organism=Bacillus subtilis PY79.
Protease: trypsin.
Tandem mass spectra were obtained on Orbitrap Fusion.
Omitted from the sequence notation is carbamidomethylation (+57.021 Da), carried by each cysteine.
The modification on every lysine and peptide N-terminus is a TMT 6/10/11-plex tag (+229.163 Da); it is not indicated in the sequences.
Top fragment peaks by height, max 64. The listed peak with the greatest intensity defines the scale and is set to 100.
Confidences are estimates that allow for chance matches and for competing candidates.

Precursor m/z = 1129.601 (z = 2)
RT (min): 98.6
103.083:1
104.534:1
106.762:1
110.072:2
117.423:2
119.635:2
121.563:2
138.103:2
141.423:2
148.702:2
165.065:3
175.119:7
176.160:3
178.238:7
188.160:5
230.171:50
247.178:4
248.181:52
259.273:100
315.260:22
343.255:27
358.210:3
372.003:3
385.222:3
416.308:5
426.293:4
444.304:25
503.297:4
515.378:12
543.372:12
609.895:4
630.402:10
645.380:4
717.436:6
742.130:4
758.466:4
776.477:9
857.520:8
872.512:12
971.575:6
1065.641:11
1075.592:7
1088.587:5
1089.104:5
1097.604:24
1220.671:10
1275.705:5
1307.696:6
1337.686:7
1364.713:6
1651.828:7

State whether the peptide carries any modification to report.
Yes. Modification(s): oxidation on M7.

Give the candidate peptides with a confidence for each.
LTVSSSM[Oxidation]SFSELIQQISR
Confidence in the match: 0.99

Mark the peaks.
ion	m/z
y1	175.119
y4	503.297
y7	857.520
y10	1220.671
y11	1307.696
b1	343.255
b2	444.304
b3	543.372
b4	630.402
b5	717.436
y3-NH3	358.210
y15-CH4SO	1651.828
b2-H2O	426.293
b11-CH4SO	1337.686
a1	315.260
a2	416.308
a3	515.378
precursor-CH4SO++	1097.604
whole tag	230.171
Probable co-eluting peptide: IGSASLNVPAM[Oxidation]VM[Oxidation]NLLPLR (2+), giving b5 645.380, b6 758.466, b7 872.512, b8 971.575